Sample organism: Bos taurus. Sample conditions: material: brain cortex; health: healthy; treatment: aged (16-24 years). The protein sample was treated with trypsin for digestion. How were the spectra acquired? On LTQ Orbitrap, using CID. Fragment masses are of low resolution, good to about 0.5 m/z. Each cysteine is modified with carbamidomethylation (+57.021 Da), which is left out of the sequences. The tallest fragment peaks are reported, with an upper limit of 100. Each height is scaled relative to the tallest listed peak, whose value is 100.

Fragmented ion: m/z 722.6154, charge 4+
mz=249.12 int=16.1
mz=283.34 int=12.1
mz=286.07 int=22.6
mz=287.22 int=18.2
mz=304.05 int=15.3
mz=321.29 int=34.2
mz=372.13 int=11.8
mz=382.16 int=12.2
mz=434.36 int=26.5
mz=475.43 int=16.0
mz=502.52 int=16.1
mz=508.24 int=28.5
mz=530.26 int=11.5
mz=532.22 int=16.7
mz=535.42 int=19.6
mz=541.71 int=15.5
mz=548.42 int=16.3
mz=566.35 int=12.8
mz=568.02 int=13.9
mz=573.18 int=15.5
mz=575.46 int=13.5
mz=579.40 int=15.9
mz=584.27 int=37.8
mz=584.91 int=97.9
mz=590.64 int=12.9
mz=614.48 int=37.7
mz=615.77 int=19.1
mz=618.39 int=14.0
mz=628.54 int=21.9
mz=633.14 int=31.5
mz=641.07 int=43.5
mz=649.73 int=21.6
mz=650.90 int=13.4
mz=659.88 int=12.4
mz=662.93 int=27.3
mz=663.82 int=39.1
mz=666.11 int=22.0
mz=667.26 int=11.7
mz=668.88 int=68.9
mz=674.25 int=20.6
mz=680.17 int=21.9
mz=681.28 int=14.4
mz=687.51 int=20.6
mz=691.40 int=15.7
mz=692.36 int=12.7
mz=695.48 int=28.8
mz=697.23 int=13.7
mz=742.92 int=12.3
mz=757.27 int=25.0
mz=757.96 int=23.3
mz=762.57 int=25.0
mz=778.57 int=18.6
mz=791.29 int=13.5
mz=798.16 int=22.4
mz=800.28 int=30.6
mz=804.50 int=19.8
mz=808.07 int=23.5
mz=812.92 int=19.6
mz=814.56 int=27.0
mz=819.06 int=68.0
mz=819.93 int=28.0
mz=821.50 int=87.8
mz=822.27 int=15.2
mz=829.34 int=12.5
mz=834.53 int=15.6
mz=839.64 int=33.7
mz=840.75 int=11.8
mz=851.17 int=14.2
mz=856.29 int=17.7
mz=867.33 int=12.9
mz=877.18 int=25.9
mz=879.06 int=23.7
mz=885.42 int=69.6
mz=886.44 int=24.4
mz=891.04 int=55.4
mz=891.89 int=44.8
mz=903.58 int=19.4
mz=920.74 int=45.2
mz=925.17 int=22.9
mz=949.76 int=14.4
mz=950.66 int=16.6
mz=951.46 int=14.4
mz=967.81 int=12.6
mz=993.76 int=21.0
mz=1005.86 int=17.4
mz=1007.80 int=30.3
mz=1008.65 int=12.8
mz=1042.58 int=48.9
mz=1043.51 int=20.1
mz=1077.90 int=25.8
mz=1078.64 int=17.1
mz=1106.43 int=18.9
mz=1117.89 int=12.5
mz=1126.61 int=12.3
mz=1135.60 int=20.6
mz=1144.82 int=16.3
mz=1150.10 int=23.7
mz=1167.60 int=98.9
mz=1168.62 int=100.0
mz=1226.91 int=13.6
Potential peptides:
1. SESEGKDAPSEETQ(+0.98)STQKQPKPSLGIK (prob. 0.40)
2. SESEGKDAPSEETQSTQKQPKPSLGIK picked at isotope +1 (prob. 0.30)
3. SESEGKDAPSEETQSTQ(+0.98)KQPKPSLGIK (prob. 0.20)
4. SESEGKDAPSEETQSTQKQ(+0.98)PKPSLGIK (prob. 0.05)
Species: Bos taurus | Observed mass: 2886.432 Da
Annotation for the leading candidate: 286.07 [b3-H2O], 304.05 [b3], 614.48 [y6], 618.39 [b6], 641.07 [b18^3], 674.25 [b13^2], 800.28 [y22^3], 819.06 [y23^3], 821.50 [y15^2], 839.64 [y8], 840.75 [y8 13C], 950.66 [y17^2 or y9-NH3], 1042.58 [y19^2], 1135.60 [y21^2]